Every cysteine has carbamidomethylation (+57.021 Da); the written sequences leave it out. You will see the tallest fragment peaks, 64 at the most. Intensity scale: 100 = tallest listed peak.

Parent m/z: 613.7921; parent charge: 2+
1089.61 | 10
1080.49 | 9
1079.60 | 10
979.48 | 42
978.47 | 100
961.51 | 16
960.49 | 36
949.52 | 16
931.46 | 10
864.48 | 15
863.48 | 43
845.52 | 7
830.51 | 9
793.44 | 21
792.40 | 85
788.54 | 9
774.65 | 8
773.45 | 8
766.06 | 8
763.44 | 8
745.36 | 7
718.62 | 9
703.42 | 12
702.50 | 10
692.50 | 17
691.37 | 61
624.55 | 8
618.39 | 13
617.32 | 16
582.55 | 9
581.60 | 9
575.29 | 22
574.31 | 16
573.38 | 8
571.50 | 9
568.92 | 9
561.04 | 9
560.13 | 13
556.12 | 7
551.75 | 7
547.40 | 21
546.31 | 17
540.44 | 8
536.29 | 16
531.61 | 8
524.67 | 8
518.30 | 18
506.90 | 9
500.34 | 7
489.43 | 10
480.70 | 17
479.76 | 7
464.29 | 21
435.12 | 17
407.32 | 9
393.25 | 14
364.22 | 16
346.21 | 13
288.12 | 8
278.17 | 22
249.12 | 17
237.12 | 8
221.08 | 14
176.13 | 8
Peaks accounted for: 278.17 y2 +MK, 393.25 y3 +D, 464.29 y4 +A, 691.37 y6 +VQ, 792.40 y7 +T, 863.48 y8 +A, 978.47 y9 +D, 1079.60 y10 +T, 540.44 y10++, 249.12 b2 +FT, 364.22 b3 +D, 435.12 b4 +A, 536.29 b5 +T, 763.44 b7 +VQ, 949.52 b9 +AD, 574.31 y5-H2O, 575.29 y5-NH3, 845.52 y8-H2O, 960.49 y9-H2O, 346.21 b3-H2O, 518.30 b5-H2O, 617.32 b6-H2O, 745.36 b7-H2O, 931.46 b9-H2O, 221.08 a2, 407.32 a4, 692.50 y6 isotope, 793.44 y7 isotope, 864.48 y8 isotope, 979.48 y9 isotope
Candidate peptides:
  FTDATVQADMK (confidence 99%)
Formula: C52H83N13O19S | Precursor error: +3.9 ppm | Matched intensity: 68% | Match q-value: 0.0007 | Neutral mass: 1225.570 Da

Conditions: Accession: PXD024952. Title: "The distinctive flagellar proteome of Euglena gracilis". Biological source: Euglena gracilis. Sample conditions: strain: Z1; medium: Hutner's medium; material: flagellar fraction. For digestion, trypsin was used. Spectra were acquired by CID fragmentation; the instrument was LTQ Orbitrap Velos. Expect fragment mass errors of up to 0.5 m/z.